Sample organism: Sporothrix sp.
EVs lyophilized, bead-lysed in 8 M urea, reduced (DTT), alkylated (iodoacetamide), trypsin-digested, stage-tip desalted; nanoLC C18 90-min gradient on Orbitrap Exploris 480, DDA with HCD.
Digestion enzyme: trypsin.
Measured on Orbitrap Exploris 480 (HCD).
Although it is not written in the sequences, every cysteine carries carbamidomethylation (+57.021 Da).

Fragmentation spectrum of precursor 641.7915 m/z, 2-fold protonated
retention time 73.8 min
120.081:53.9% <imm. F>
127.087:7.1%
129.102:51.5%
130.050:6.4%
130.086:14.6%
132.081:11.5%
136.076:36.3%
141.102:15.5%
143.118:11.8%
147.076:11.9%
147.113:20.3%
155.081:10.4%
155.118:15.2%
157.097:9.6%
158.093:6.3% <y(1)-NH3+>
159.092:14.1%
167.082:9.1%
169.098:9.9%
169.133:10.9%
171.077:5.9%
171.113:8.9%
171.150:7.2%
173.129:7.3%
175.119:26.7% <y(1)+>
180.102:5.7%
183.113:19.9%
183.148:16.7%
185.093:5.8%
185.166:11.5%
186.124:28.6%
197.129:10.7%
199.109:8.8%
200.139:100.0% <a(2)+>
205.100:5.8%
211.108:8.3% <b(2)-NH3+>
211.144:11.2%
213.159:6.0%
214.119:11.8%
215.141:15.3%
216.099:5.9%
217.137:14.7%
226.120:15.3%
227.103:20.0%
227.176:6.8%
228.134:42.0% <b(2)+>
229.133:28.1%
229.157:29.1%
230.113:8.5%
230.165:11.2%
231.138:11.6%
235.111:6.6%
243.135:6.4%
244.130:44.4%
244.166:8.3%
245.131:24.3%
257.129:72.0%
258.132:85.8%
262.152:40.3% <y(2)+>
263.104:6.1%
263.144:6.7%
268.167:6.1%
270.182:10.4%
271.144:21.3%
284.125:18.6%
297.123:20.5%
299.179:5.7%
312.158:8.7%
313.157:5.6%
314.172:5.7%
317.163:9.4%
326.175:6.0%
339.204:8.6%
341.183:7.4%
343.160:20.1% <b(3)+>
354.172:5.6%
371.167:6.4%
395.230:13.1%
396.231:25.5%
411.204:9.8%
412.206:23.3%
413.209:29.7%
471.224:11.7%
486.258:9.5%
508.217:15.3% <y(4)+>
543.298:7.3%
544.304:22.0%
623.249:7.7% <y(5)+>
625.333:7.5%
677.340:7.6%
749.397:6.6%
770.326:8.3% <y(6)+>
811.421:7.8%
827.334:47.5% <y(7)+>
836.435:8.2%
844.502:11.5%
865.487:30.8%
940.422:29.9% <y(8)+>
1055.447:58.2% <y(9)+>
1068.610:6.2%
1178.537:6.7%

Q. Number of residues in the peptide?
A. It contains 11 residues.

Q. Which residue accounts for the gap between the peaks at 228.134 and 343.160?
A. The interval measures 115.026 and matches aspartate (D), residue mass 115.027.

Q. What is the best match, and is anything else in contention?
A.
* NIDLGFDMDSR, probability 99%

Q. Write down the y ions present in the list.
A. y1, y2, y4, y5, y6, y7, y8 and y9.

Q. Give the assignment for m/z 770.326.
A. m/z 770.326 is identified as y(6)+, representing the last 6 residues (FDMDSR), charge 1+.

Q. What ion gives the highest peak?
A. m/z 200.139 is labelled a(2)+, which refers to the first 2 residues (NI), charge 1+, minus CO.